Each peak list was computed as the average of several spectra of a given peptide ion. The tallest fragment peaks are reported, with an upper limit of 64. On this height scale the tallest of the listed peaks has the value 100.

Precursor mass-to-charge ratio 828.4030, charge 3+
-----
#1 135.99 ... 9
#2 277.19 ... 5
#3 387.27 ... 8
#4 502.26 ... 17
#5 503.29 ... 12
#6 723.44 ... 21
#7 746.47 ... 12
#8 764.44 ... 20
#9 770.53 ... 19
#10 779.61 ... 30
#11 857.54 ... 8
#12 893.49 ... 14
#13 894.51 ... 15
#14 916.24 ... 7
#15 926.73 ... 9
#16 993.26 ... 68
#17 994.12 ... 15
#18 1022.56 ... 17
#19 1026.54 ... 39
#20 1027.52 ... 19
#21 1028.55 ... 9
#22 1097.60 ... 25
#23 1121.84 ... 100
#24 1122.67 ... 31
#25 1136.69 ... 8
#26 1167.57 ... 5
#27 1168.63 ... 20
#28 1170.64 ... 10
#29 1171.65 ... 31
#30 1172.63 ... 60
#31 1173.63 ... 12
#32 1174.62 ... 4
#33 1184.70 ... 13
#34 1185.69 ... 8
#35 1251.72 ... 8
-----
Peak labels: no ion series assigned
Call: not identified

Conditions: The sample is from Zea mays. For these spectra the fragmentation method was HCD. MS2 resolution: low (0.5 m/z tolerance).